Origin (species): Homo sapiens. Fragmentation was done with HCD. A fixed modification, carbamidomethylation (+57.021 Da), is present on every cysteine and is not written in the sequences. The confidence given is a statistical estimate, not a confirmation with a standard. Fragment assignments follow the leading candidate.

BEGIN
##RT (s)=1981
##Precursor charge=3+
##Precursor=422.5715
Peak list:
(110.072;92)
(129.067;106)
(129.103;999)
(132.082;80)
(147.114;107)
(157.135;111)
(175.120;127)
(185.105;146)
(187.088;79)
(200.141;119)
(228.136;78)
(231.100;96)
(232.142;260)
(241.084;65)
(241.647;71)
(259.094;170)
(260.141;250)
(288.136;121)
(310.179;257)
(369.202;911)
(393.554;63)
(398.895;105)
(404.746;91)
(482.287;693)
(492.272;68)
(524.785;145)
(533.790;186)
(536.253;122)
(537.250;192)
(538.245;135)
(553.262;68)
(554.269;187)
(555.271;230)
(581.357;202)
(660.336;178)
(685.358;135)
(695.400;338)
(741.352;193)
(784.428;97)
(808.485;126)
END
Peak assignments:
175.12,y1
232.14,y2
369.20,y3
185.11,y3 2+
482.29,y4
241.65,y4 2+
581.36,y5
695.40,y6
808.49,y7
404.75,y7 2+
533.79,y9 2+
398.90,y10 3+
200.14,b2
685.36,b6
784.43,b7
524.79,y9-H2O 2+
228.14,internal IN
231.10,internal EE-CO
241.08,internal EE-H2O
259.09,internal EE
110.07,imm H
Best match: AKEEINVLHGR
ID confidence: high
Modifications: none; Monoisotopic mass: 1264.6888 Da; Mass error: +3.1 ppm; Matched intensity: 55%